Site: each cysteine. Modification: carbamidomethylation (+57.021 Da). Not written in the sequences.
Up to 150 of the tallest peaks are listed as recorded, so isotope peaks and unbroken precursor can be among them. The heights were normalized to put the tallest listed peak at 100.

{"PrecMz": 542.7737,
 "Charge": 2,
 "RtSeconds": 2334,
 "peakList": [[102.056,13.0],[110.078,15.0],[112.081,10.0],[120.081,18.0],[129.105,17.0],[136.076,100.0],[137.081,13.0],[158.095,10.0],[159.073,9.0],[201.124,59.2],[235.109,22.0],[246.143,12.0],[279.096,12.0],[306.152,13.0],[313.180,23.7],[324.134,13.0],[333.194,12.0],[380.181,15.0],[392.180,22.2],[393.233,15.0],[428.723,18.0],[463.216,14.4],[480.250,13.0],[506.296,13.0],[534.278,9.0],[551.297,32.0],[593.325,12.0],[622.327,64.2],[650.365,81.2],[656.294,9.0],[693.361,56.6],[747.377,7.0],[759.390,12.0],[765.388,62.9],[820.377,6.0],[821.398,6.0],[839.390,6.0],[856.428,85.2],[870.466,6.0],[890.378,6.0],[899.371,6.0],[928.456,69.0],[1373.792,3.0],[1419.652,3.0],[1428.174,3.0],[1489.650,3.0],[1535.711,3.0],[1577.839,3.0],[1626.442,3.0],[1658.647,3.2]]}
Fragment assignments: y3 at 333.194, y4 at 480.250, y5 at 551.297, y6 at 622.327, y7 at 693.361, y8 at 856.428, y8^2 at 428.723, b3 at 392.180, b4 at 463.216, y1-NH3 at 158.095, y8-NH3 at 839.390, a2 at 201.124, internal YA at 235.109, F immonium at 120.081, Y immonium at 136.076, Y immonium 13C at 137.081
Putative peptide: DIYAAAFGTR
Confidence: very strong, 99%
Next best: nothing close
Modifications: none; Elemental formula: C49H73N13O15; Calculated mass: 1083.5349 Da; Precursor error: -1.9 ppm; Bond coverage: 6 of 9; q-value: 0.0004; Measured neutral mass: 1083.533 Da; Stretches of unproven order: D1-I2, G8-R10

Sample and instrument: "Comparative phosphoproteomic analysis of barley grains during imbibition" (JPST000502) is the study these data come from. The study asks how after-ripening, which reduces grain dormancy, changes phosphosignaling in barley embryos during water imbibition. Freshly harvested and after-ripened half-grains were imbibed for 0, 1, 3 and 10 h, and the phosphoproteomes of the dissected embryos were compared. Conditions of this sample: organism: Hordeum vulgare; strain: Golden Promise; material: embryo; extract: phosphopeptide enrichment (HAMMOC, titania). Proteins were cut into peptides with trypsin. Recorded on TripleTOF 5600.